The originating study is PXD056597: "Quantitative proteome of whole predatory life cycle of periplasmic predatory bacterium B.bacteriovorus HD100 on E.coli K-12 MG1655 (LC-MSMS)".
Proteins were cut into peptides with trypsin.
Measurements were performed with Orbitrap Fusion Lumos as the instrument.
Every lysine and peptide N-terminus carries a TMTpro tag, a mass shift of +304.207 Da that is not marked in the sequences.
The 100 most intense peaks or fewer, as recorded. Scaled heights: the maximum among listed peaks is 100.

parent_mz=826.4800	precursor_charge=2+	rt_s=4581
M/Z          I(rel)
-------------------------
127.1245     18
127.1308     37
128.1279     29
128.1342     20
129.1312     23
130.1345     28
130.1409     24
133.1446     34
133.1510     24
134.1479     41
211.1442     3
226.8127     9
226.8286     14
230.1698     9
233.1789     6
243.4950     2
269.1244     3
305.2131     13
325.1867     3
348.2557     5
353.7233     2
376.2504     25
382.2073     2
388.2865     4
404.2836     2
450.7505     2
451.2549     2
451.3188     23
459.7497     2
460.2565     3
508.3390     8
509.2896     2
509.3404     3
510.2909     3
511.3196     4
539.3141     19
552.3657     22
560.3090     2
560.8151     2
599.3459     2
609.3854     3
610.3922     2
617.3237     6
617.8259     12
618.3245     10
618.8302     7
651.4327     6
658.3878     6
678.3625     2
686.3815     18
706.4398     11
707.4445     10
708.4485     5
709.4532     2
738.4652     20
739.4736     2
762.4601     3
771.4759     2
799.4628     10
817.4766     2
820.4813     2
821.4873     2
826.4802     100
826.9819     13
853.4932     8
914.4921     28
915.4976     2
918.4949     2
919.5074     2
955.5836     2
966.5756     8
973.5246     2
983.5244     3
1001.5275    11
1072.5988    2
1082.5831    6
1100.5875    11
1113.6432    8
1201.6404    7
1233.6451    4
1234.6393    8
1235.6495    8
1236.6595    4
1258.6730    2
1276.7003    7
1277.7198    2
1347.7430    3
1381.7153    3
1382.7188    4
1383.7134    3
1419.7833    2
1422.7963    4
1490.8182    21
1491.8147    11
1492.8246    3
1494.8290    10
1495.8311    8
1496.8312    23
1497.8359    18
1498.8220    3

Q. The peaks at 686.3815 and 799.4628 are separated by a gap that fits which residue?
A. The peaks are 113.0813 apart, matching leucine or isoleucine (L/I) with residue mass 113.0841.

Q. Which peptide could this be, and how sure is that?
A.
1. AYFLDSVTK: 0.99

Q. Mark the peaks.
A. reporter (127.1245) | reporter (127.1308) | reporter (128.1279) | reporter (128.1342) | reporter (129.1312) | reporter (130.1345) | reporter (130.1409) | reporter (133.1446) | reporter (133.1510) | reporter (134.1479) | tag ion (305.2131) | a1 (348.2557) | b1 (376.2504) | y1 (451.3188) | a2 (511.3196) | b2 (539.3141) | y2 (552.3657) | y3 (651.4327) | a3 (658.3878) | b3 (686.3815) | y4 (738.4652) | y4 iso1 (739.4736) | b4 (799.4628) | prec-H2O(2+) (817.4766) | prec(2+) (826.4802) | prec(2+) iso1 (826.9819) | y5 (853.4932) | b5 (914.4921) | b5 iso1 (915.4976) | y6 (966.5756) | a6 (973.5246) | b6 (1001.5275) | a7 (1072.5988) | b7-H2O (1082.5831) | b7 (1100.5875) | y7 (1113.6432) | b8 (1201.6404) | y8 (1276.7003)